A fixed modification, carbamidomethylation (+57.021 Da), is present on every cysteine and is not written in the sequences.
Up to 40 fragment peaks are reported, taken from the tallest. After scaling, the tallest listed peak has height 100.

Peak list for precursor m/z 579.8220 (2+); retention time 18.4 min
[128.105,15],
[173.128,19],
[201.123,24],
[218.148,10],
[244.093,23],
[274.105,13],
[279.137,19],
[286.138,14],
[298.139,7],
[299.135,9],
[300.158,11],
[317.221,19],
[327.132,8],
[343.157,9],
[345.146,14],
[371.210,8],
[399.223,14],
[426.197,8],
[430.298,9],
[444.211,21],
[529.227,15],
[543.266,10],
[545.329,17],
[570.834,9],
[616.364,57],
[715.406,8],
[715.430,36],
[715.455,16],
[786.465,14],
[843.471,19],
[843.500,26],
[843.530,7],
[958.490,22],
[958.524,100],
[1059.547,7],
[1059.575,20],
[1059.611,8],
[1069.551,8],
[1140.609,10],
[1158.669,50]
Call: VTDGAVADIVAK, probability 0.99
PTMs: none
Calculated monoisotopic mass: 1157.6292 Da
Mass error: +0.2 ppm
Share of listed intensity explained: 63%
Neutral mass: 1157.629 Da
Order not fixed by the main ion series: A11-K12
Matched peaks:
[128.105,15] "unknown",
[173.128,19] "a2",
[201.123,24] "b2",
[218.148,10] "y2",
[244.093,23] "DGA internal",
[274.105,13] "TDG internal",
[279.137,19] "unknown",
[286.138,14] "VAD internal",
[298.139,7] "b3-H2O",
[299.135,9] "unknown",
[300.158,11] "ADI internal",
[317.221,19] "y3",
[327.132,8] "unknown",
[343.157,9] "unknown",
[345.146,14] "unknown",
[371.210,8] "unknown",
[399.223,14] "VADI internal",
[426.197,8] "b5-H2O",
[430.298,9] "y4",
[444.211,21] "b5",
[529.227,15] "unknown",
[543.266,10] "unknown",
[545.329,17] "y5",
[570.834,9] "unknown",
[616.364,57] "y6",
[715.406,8] "unknown",
[715.430,36] "y7",
[715.455,16] "unknown",
[786.465,14] "y8",
[843.471,19] "unknown",
[843.500,26] "y9",
[843.530,7] "unknown",
[958.490,22] "unknown",
[958.524,100] "y10",
[1059.547,7] "unknown",
[1059.575,20] "y11",
[1059.611,8] "unknown",
[1069.551,8] "unknown",
[1140.609,10] "unknown",
[1158.669,50] "unknown"

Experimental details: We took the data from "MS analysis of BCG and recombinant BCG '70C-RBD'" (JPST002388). Sample conditions: organism: Mycobacterium bovis BCG; medium: Sauton medium; extract: SDS-PAGE gel band, in-gel trypsin digest. Proteolysis was carried out with trypsin. Data acquired on TripleTOF 5600.